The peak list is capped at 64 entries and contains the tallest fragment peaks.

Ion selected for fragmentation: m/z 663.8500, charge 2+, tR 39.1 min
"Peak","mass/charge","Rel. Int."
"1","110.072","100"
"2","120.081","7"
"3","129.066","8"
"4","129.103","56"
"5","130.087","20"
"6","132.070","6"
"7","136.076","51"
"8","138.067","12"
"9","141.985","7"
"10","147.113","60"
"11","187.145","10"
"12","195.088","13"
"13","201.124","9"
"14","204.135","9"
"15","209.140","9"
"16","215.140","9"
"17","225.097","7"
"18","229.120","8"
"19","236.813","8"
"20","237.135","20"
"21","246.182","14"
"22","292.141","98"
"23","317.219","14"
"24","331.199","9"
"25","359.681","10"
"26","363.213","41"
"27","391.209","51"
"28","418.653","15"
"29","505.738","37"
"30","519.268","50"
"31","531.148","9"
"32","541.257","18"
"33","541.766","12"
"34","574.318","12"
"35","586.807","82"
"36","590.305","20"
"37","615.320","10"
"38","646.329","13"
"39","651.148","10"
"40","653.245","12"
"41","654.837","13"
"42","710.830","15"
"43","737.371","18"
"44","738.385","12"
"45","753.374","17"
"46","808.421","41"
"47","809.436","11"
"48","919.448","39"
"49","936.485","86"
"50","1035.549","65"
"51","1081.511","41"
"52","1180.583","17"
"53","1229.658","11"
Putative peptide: PGHVQAYQEAVK
Estimated confidence: 0.90
Next best: none
Molecular formula: C59H91N17O18
Mass error: +9.5 ppm
Species: Homo sapiens
Residues whose order the peaks leave open: Q8-E9
Matched peaks:
110.07,H immonium
129.10,y1-H2O
130.09,y1-NH3
136.08,Y immonium
147.11,y1
195.09,internal GH
209.14,internal HV-CO
237.14,internal HV
246.18,y2
292.14,b3
317.22,y3
363.21,a4
391.21,b4
505.74,b9 2+
519.27,b5
541.26,b10 2+
574.32,y5
586.81,y10 2+
590.31,b6
615.32,y11 2+
654.84,prec-H2O 2+
753.37,b7
808.42,y7
919.45,y8-NH3
936.49,y8
1035.55,y9
1081.51,b10
1180.58,b11

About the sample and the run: The sample analysed here came from Homo sapiens. The method of fragmentation was HCD.